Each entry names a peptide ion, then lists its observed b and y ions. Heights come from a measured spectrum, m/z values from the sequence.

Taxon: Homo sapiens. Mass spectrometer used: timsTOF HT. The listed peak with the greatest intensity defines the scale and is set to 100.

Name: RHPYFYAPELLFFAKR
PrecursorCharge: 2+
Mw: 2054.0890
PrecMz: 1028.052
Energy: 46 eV
MZ: [294.167, 374.251, 521.319, 668.388, 701.352, 864.415, 894.556, 1120.651, 1161.548]
rel: [100, 37, 24, 30, 46, 38, 24, 32, 26]
assignment: ["b2", "y3", "y4", "y5", "b5", "b6", "y7", "y9", "b9"]

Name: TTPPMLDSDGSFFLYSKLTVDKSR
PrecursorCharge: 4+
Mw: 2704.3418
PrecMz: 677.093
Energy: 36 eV
MZ: [409.740, 505.273, 517.304, 598.835, 705.389, 728.912, 802.446, 845.962, 946.568, 1101.045]
rel: [57, 68, 68, 69, 55, 50, 76, 91, 100, 42]
assignment: ["y7^2+", "y4", "y9^2+", "y10^2+", "y6", "y12^2+", "y13^2+", "y14^2+", "y8", "b20^2+"]

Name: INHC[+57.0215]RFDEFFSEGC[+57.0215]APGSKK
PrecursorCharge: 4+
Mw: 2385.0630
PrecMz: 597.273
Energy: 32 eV
MZ: [258.661, 275.208, 365.193, 374.195, 402.705, 419.261, 472.214, 510.743, 516.314, 525.224, 536.735, 587.351, 610.269, 681.325, 683.803, 722.332, 727.320, 747.382, 791.841, 804.403, 820.352, 933.446, 943.420, 1020.478, 1072.463, 1167.546, 1219.531]
rel: [20, 31, 23, 37, 20, 29, 18, 28, 100, 21, 74, 10, 29, 15, 56, 13, 25, 10, 22, 34, 28, 9, 9, 16, 9, 8, 25]
assignment: ["y5^2+", "y2", "b3", "y7^2+", "y8^2+", "y4", "b7^2+", "y10^2+", "y5", "b4", "b8^2+", "y6", "b9^2+", "b5", "b10^2+", "y13^2+", "b11^2+", "y7", "b12^2+", "y8", "b13^2+", "y9", "b7", "y10", "b8", "y11", "b9"]

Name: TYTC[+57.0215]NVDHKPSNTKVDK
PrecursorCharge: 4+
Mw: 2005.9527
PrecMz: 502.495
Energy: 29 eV
MZ: [295.679, 361.208, 444.743, 508.790, 590.351, 704.394, 741.389, 791.426, 888.479, 1016.573]
rel: [78, 64, 80, 100, 70, 22, 60, 31, 73, 53]
assignment: ["y5^2+", "y3", "y8^2+", "y9^2+", "y5", "y6", "y13^2+", "y7", "y8", "y9"]

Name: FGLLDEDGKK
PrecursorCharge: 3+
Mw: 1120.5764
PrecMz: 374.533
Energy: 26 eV
MZ: [275.208, 332.229, 346.167, 447.256, 576.299, 691.326, 804.410]
rel: [58, 75, 100, 62, 45, 38, 32]
assignment: ["y2", "y3", "y6^2+", "y4", "y5", "y6", "y7"]

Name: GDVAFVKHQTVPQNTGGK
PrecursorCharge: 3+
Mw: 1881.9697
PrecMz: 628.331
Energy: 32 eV
MZ: [272.124, 351.182, 491.759, 589.298, 591.817, 604.305, 647.847, 697.381, 701.358, 770.915, 800.426, 806.434, 855.968, 1029.532]
rel: [65, 81, 49, 52, 44, 60, 82, 76, 100, 41, 62, 75, 36, 29]
assignment: ["b3", "y7^2+", "b9^2+", "b6", "b11^2+", "y6", "y12^2+", "y13^2+", "y7", "y14^2+", "y8", "y15^2+", "y16^2+", "y10"]

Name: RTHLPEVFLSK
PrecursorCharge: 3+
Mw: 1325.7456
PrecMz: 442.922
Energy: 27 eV
MZ: [234.145, 254.653, 258.156, 303.180, 347.229, 367.701, 395.215, 410.234, 417.235, 466.776, 490.769, 494.297, 508.299, 585.830, 593.366, 605.352, 722.408, 734.394, 819.461, 833.463, 932.545, 980.531]
rel: [11, 9, 13, 13, 21, 24, 100, 61, 13, 15, 8, 28, 87, 8, 45, 6, 30, 28, 53, 24, 4, 9]
assignment: ["y2", "b4^2+", "b2", "b5^2+", "y3", "b6^2+", "b3", "y7^2+", "b7^2+", "y8^2+", "b8^2+", "y4", "b4", "y10^2+", "y5", "b5", "y6", "b6", "y7", "b7", "y8", "b8"]

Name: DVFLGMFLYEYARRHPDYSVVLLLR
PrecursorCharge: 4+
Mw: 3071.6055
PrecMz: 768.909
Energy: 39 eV
MZ: [215.103, 288.203, 362.171, 401.287, 475.255, 514.371, 532.277, 587.845, 613.440, 656.375, 663.317, 734.425, 799.540, 810.385, 812.476, 847.994, 929.526, 962.603, 1174.683, 1205.655, 1230.594]
rel: [100, 49, 53, 35, 45, 67, 34, 71, 28, 46, 31, 42, 28, 28, 28, 30, 34, 20, 19, 45, 28]
assignment: ["b2", "y2", "b3", "y3", "b4", "y4", "b5", "y10^2+", "y5", "y11^2+", "b6", "y12^2+", "y7", "b7", "y13^2+", "y14^2+", "y15^2+", "y8", "y10", "y19^2+", "b20^2+"]

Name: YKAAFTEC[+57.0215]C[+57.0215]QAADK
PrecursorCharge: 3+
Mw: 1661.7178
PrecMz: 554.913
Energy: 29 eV
MZ: [262.140, 363.203, 404.214, 434.240, 532.273, 581.308, 682.356, 692.303, 811.398, 852.334, 981.376]
rel: [90, 100, 67, 55, 94, 45, 93, 64, 77, 99, 75]
assignment: ["y2", "b3", "y4", "b4", "y5", "b5", "b6", "y6", "b7", "y7", "y8"]

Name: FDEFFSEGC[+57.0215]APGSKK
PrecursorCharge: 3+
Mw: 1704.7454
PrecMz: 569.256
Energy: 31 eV
MZ: [258.661, 263.103, 275.208, 362.240, 374.195, 392.145, 402.705, 419.261, 467.227, 510.743, 516.314, 539.214, 584.277, 587.351, 657.811, 686.282, 722.332, 747.382, 773.314, 779.846, 780.327, 804.403, 902.357, 933.446, 959.378, 1020.478, 1167.546, 1314.615]
rel: [21, 20, 9, 7, 20, 27, 13, 25, 14, 15, 100, 8, 31, 17, 36, 6, 21, 10, 6, 9, 23, 12, 10, 5, 11, 25, 5, 6]
assignment: ["y5^2+", "b2", "y2", "y3", "y7^2+", "b3", "y8^2+", "y4", "y9^2+", "y10^2+", "y5", "b4", "y11^2+", "y6", "y12^2+", "b5", "y13^2+", "y7", "b6", "y14^2+", "b14^2+", "y8", "b7", "y9", "b8", "y10", "y11", "y12"]